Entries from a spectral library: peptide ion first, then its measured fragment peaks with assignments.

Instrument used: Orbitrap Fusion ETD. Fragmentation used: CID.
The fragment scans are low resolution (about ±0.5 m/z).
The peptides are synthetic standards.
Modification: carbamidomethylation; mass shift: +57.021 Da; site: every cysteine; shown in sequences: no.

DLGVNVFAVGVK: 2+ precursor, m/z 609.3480
833.39 | 100 = y8+
989.49 | 45 = y10+
581.32 | 44 = b6-NH3+
620.31 | 40 = y6+
600.05 | 29 = precursor-H2O++
834.37 | 19 = y8+ isotope
357.09 | 18 = a4+
385.14 | 18 = b4+
303.11 | 18 = y3+
915.40 | 16 = b9+
719.37 | 15 = y7+
286.07 | 15 = b3+
600.81 | 14
990.44 | 12 = y10+ isotope
598.28 | 12 = b6+
229.06 | 11 = b2+
473.36 | 11 = y5+
591.32 | 11
932.43 | 10 = y9+
201.06 | 10 = a2+
580.47 | 9
482.16 | 9 = b5-NH3+
1071.44 | 9 = b11+
551.73 | 8 = y11++
402.25 | 8 = y4+
592.15 | 8
339.18 | 7
454.27 | 6
621.35 | 6 = y6+ isotope
564.05 | 5
474.29 | 5 = y5+ isotope
563.21 | 5
552.96 | 4
595.19 | 4
975.54 | 4
816.38 | 4
587.19 | 4
495.20 | 4 = y10++
496.15 | 4
916.35 | 4 = b9+ isotope
Confidence: confident

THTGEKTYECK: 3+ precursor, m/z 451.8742
445.89 | 100 = precursor-H2O+++
558.33 | 42 = y9++
440.05 | 31
418.35 | 13 = y10+++
432.99 | 12
434.05 | 12
239.05 | 9 = b2+
436.28 | 8 = y3+
373.86 | 8
307.07 | 8 = y2+
507.87 | 7 = y8++
549.38 | 7
442.35 | 7
431.29 | 7
599.22 | 6 = y4+
350.72 | 6 = y5++
412.25 | 6
654.19 | 5 = b6+
437.39 | 5
430.41 | 5
443.31 | 5
383.60 | 5
700.17 | 4 = y5+
515.18 | 4
524.14 | 4 = b9++
559.22 | 4
341.42 | 4
435.12 | 4
195.04 | 3
416.14 | 3
603.88 | 3
414.22 | 3
427.98 | 3
421.97 | 3
591.99 | 3
369.12 | 3
441.02 | 3
604.78 | 3
421.15 | 3
589.13 | 3
Confidence: confident